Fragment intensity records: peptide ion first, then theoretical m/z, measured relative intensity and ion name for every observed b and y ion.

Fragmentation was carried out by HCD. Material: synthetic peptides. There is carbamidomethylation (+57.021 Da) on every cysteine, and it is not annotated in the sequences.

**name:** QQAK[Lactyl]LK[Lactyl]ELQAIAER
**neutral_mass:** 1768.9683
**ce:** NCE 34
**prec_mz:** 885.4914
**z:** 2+
Mass,Rel. Int.,ion
175.119,32,y1
257.124,16,b2
304.162,7,y2
328.162,33,b3
375.199,30,y3
465.256,1,y8(2+)
488.283,15,y4
528.278,6,b4
559.320,24,y5
606.335,2,b9(2+)
641.362,4,b5
687.378,25,y6
800.462,35,y7
929.505,61,y8
970.520,1,b7
1083.604,1,b8
1129.621,100,y9
1242.705,86,y10
1442.821,32,y11
1513.858,51,y12
END

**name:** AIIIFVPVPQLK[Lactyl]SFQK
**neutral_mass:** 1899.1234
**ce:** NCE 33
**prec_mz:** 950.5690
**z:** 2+
Mass,Rel. Int.,ion
147.113,1,y1
185.128,30,b2
275.171,2,y2
298.213,69,b3
411.297,30,b4
422.240,5,y3
509.272,12,y4
524.295,8,y8(2+)
558.365,13,b5
573.830,1,y9(2+)
622.356,1,y10(2+)
657.433,3,b6
671.890,1,y11(2+)
709.388,15,y5
745.424,1,y12(2+)
754.486,1,b7
822.472,15,y6
950.531,2,y7
1047.583,82,y8
1146.652,4,y9
1243.704,100,y10
1342.773,14,y11
1489.841,9,y12
1602.925,2,y13
1716.009,1,y14
END

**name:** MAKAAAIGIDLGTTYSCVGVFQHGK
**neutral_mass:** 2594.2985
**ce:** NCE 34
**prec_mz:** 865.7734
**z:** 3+
Mass,Rel. Int.,ion
147.113,7,y1
204.134,23,y2
341.193,56,y3
469.252,20,y4
616.320,76,y5
691.830,4,y12(2+)
715.389,10,y6
742.354,10,y13(2+)
770.864,13,y14(2+)
772.410,79,y7
827.406,21,y15(2+)
871.478,29,y8
884.920,19,y16(2+)
941.462,8,y17(2+)
969.973,43,y18(2+)
1026.515,26,y19(2+)
1031.509,34,y9
1062.033,12,y20(2+)
1097.552,20,y21(2+)
1118.541,93,y10
1133.070,14,y22(2+)
1281.604,65,y11
1382.652,64,y12
1483.700,32,y13
1540.721,100,y14
1653.805,21,y15
1768.832,22,y16
1938.938,6,y18
END

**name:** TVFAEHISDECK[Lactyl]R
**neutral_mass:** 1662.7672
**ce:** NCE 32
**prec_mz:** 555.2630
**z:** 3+
Mass,Rel. Int.,ion
175.119,21,y1
188.121,1,y2(2+)
201.123,100,b2
343.169,1,b6(2+)
375.235,6,y2
419.229,1,b4
443.227,1,b8(2+)
565.262,1,b10(2+)
664.308,1,y4
685.330,8,b6
732.333,1,y11(2+)
745.335,2,b12(2+)
781.867,1,y12(2+)
798.414,1,b7
866.367,1,y6
885.446,1,b8
979.451,1,y7
1000.473,1,b9
1116.510,1,y8
END

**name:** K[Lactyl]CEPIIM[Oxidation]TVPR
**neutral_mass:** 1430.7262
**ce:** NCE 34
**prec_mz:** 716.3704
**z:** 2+
Mass,Rel. Int.,ion
175.119,37,y1
272.172,34,y2
371.240,8,y3
471.776,13,y8(2+)
472.288,12,y4
619.323,12,y5
700.333,4,b5
732.407,16,y6
942.544,100,y8
1071.587,38,y9
END

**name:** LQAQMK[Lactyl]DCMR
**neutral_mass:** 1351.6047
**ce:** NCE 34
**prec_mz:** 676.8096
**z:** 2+
Mass,Rel. Int.,ion
175.119,27,y1
242.150,100,b2
306.159,8,y2
313.187,26,b3
441.246,3,b4
572.286,1,b5
END

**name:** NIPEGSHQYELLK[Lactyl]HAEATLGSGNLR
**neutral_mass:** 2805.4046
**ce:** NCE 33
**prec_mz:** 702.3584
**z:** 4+
Mass,Rel. Int.,ion
175.119,15,y1
228.134,35,b2
273.653,1,y5(2+)
288.203,3,y2
325.187,1,b3
402.246,2,y3
409.214,2,y12(3+)
459.267,13,y4
546.299,13,y5
603.321,76,y6
613.318,27,y12(2+)
713.376,11,y13(2+)
716.405,24,y7
737.050,4,y19(3+)
769.918,6,y14(2+)
783.389,3,b21(3+)
785.068,11,y21(3+)
817.453,31,y8
826.460,5,y15(2+)
828.082,8,y22(3+)
860.433,100,y23(3+)
888.490,39,y9
890.981,8,y16(2+)
895.447,1,b15(2+)
959.968,1,b16(2+)
972.513,15,y17(2+)
995.487,1,b17(2+)
1017.532,54,y10
1036.542,8,y18(2+)
1088.569,60,y11
1105.072,8,y19(2+)
1148.588,2,y20(2+)
1174.579,1,b21(2+)
1177.098,10,y21(2+)
1225.628,32,y12
1241.620,2,y22(2+)
1425.745,7,y13
1538.828,2,y14
1651.913,1,y15
END

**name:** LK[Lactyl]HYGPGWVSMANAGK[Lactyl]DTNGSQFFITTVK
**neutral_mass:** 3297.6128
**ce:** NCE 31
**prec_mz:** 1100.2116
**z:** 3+
Mass,Rel. Int.,ion
147.113,34,y1
246.181,24,y2
314.207,11,b2
336.179,1,b5(2+)
347.229,34,y3
448.277,100,y4
451.266,24,b3
506.256,11,b8(2+)
555.790,10,b9(2+)
561.361,41,y5
599.306,13,b10(2+)
614.330,17,b4
664.826,2,b11(2+)
671.351,20,b5
671.854,1,y12(2+)
700.345,6,b12(2+)
708.429,38,y6
757.366,9,b13(2+)
768.404,4,b6
792.885,20,b14(2+)
825.425,7,b7
829.425,10,y14(2+)
855.497,27,y7
857.936,3,y15(2+)
893.455,2,y16(2+)
921.454,5,b16(2+)
950.476,12,y17(2+)
978.967,5,b17(2+)
983.556,26,y8
985.995,1,y18(2+)
1011.505,31,b8
1029.491,4,b18(2+)
1051.515,2,y19(2+)
1070.588,14,y9
1086.513,8,b19(2+)
1095.031,1,y20(2+)
1110.573,39,b9
1115.023,2,b20(2+)
1127.609,46,y10
1144.565,1,y21(2+)
1158.539,3,b21(2+)
1197.605,14,b10
1222.569,1,b22(2+)
1241.652,26,y11
1266.115,1,y23(2+)
1296.103,4,b23(2+)
1314.642,1,y24(2+)
1328.646,14,b11
1342.700,24,y12
1343.152,1,y25(2+)
1369.637,3,b24(2+)
1399.683,13,b12
1424.684,1,y26(2+)
1426.179,1,b25(2+)
1457.727,37,y13
1476.703,3,b26(2+)
1513.726,13,b13
1576.761,1,b28(2+)
1584.763,13,b14
1641.784,10,b15
1657.843,5,y14
1714.865,16,y15
1785.902,3,y16
1841.900,1,b16
1899.945,3,y17
1956.927,1,b17
1970.982,1,y18
END

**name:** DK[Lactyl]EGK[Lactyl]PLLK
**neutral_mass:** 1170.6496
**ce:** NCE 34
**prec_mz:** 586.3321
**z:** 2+
Mass,Rel. Int.,ion
147.113,14,y1
260.197,20,y2
316.150,47,b2
351.669,1,b5(2+)
373.281,4,y3
400.195,1,b6(2+)
445.193,17,b3
470.334,100,y4
502.214,3,b4
528.819,3,y8(2+)
670.450,9,y5
702.330,4,b5
727.471,70,y6
799.383,1,b6
856.514,97,y7
912.467,1,b7
END

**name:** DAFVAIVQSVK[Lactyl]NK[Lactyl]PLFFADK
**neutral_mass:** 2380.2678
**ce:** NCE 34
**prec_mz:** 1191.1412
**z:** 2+
Mass,Rel. Int.,ion
147.113,8,y1
187.071,12,b2
262.140,19,y2
333.177,30,y3
334.140,74,b3
433.208,49,b4
480.245,39,y4
504.245,90,b5
617.329,32,b6
627.314,27,y5
716.398,10,b7
740.398,4,y6
837.451,100,y7
1037.567,20,y8
1151.609,14,y9
1351.726,16,y10
1450.794,5,y11
1537.826,13,y12
1544.832,2,b13
1665.885,7,y13
1764.953,9,y14
1949.074,3,y16
END

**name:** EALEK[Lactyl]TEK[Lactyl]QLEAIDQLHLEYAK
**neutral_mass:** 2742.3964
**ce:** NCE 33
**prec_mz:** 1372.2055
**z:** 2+
Mass,Rel. Int.,ion
201.087,59,b2
314.171,52,b3
443.214,37,b4
623.340,48,y5
760.399,100,y6
1001.541,63,y8
1116.568,89,y9
1300.690,61,y11
1429.732,83,y12
1542.816,59,y13
END

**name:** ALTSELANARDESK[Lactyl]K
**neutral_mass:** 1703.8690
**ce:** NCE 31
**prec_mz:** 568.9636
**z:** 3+
Mass,Rel. Int.,ion
147.113,23,y1
185.128,37,b2
282.155,6,y4(2+)
286.176,13,b3
347.229,42,y2
373.208,4,b4
434.261,21,y3
510.259,6,y8(2+)
514.280,7,b10(2+)
545.778,28,y9(2+)
602.320,33,y10(2+)
636.315,7,b12(2+)
666.841,37,y11(2+)
678.330,50,y5
710.357,39,y12(2+)
760.881,100,y13(2+)
817.423,5,y14(2+)
871.452,27,b9
1019.512,8,y8
1090.549,15,y9
END